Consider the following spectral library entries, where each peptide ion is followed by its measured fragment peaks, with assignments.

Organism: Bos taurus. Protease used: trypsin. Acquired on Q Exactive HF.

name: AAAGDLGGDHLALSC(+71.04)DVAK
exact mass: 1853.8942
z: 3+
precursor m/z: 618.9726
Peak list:
129.102|32 y1-H2O+, 129.208|14, 136.076|20, 143.082|83 b2+,
147.113|33 y1+, 169.097|16, 175.120|16, 196.492|13,
197.804|15, 201.123|24 y2-NH3+, 212.967|42, 218.151|21 y2+,
244.094|22 int AGD, 244.165|12, 303.559|16, 333.983|14,
382.187|12, 423.529|14, 460.576|15, 520.212|15,
585.271|13, 678.829|44 y13++, 693.333|21 y6+, 735.369|46 y14++,
792.886|21 y15++, 797.723|14, 815.634|13, 821.398|51 y16++,
856.915|100 y17++, 877.444|43 y8+
Confidence: 0.99

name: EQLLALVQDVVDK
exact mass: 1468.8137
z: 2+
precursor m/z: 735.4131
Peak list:
102.055|22 a1+, 110.071|7, 120.081|31, 129.066|26,
129.102|18 y1-H2O+, 130.086|14 y1-NH3+, 136.075|16, 147.077|13,
147.113|26 y1+, 157.134|7 int LA-CO, 175.119|7, 183.113|7,
185.128|7 int LA, 185.164|6, 187.071|7, 187.144|10,
199.180|13 int LL-CO, 200.103|9, 201.123|18, 203.066|5,
212.103|8, 212.961|11, 213.087|6, 215.138|7,
223.071|6, 226.118|5, 227.175|10 int LL, 228.134|8 int VQ,
229.118|13, 233.165|5, 240.097|64 b2-H2O+, 241.081|16 b2-NH3+,
242.150|10 int QL, 243.132|5, 244.092|14 int QD, 258.108|84 b2+,
260.197|12, 262.138|17 y2+, 276.101|7, 276.133|6,
284.196|5 int ALV, 298.213|8 int LLA, 316.113|8, 325.187|28,
326.174|5, 329.145|5, 331.233|9, 343.161|10 int VQD,
353.181|100 b3-H2O+, 354.176|8, 355.123|6, 361.207|13 y3+,
371.192|50 b3+, 429.198|6, 438.268|7, 442.230|11 int VQDV,
446.258|8, 454.193|5, 460.280|16 y4+, 466.265|36 b4-H2O+,
478.268|5, 480.250|5, 484.274|7 b4+, 510.292|5,
517.297|11, 537.303|25 b5-H2O+, 538.297|7, 555.314|13 b5+,
557.254|8, 575.304|16 y5+, 591.352|6, 592.227|5,
626.349|6, 628.321|7, 645.355|7, 656.314|5,
685.378|8, 686.327|11 y6-NH3+, 703.362|30 y6+, 720.274|5,
720.401|6, 772.428|6, 785.443|5, 792.424|22,
802.429|51 y7+, 849.440|15, 896.470|5, 905.502|12,
906.494|8, 913.498|6, 915.513|60 y8+, 960.481|5,
976.546|11, 977.512|14, 978.496|5, 986.549|84 y9+,
1028.448|7, 1099.633|45 y10+, 1100.651|12, 1212.722|26 y11+
Confidence: 0.99

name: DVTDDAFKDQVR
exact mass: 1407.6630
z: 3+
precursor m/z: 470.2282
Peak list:
110.071|31, 116.070|2, 120.071|1, 120.081|40 immonium F,
127.086|8, 129.102|10, 130.065|3, 130.086|1,
136.075|4, 141.102|1, 142.086|8, 147.113|3,
157.134|1, 158.092|2 y1-NH3+, 159.076|2, 166.060|4,
169.097|5, 170.081|1, 171.075|3, 173.128|1 int VT-CO,
175.119|11 y1+, 180.076|1, 185.165|2, 187.069|1,
187.075|1, 187.107|100 a2+, 189.086|5 int TD-CO, 189.103|3,
191.118|2, 201.123|1 int VT, 203.066|1 int DD-CO, 209.139|3,
215.102|12 b2+, 217.081|6 int TD, 218.080|6, 220.108|2,
227.102|1, 231.062|1 int DD, 235.107|58, 237.135|9,
263.102|5, 274.186|2 y2+, 276.170|1 int FK, 302.098|3 int DDA,
314.097|2 int TDD-H2O, 314.673|1 y5-NH3++, 319.171|1, 323.187|3 y5++,
332.108|15 int TDD, 350.135|2, 352.159|2, 354.668|7,
361.182|1, 375.150|2, 385.135|2, 396.720|5 y6++,
402.245|10 y3+, 403.144|6 int TDDA, 411.197|7, 414.192|6,
423.197|10, 432.241|9 y7++, 439.193|9, 458.549|1,
464.223|1 p-H2O+++, 464.553|1 p-NH3+++, 472.733|4, 473.228|1,
481.240|2 y8-NH3++, 482.236|8, 489.753|19 y8++, 500.253|1,
517.273|20 y4+, 522.217|1, 530.248|2, 538.264|1 y9-H2O++,
547.266|11 y9++, 573.762|17, 575.780|1, 588.301|2,
588.788|3 y10-H2O++, 597.789|49 y10++, 602.784|1, 611.277|4,
628.341|1 y5-NH3+, 638.295|2, 643.317|1, 645.367|18 y5+,
647.299|2, 672.307|1, 690.323|1, 708.184|2,
708.329|59, 708.473|2, 792.435|14 y6+, 845.385|5,
846.403|2, 863.475|4 y7+, 978.496|5 y8+, 1093.532|1 y9+
Confidence: 0.99